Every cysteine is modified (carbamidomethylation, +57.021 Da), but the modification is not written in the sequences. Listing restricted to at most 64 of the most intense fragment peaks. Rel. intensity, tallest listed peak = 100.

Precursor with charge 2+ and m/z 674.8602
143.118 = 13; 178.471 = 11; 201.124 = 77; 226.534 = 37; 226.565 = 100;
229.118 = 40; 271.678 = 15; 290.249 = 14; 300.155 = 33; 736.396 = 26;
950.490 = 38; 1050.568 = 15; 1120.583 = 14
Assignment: DIAVDVTNFVQK
Est. probability: 90%
Mods: none
Formula: C60H97N15O20
Theoretical neutral mass: 1347.7034 Da
Error: +1.8 ppm
Backbone bonds with an ion: 4 of 11
From protein: Beta-lysine 5,6-aminomutase alpha subunit (SAMN02745226_01364, A0A1M7SYK7)
Location: 21-32
Organism: Fervidobacterium gondwanense
Precursor neutral mass: 1347.706 Da
Matched peaks:
a2: 201.124
b2: 229.118
b3: 300.155
y6: 736.396
y8: 950.490

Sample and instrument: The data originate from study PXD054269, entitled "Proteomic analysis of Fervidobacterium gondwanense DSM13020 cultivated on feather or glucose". The specimen is from Fervidobacterium gondwanense DSM 13020. Sample details: strain: DSM 13020; genome: CP126501. Protease for the digest: trypsin. The peptides were measured on Orbitrap Exploris 480.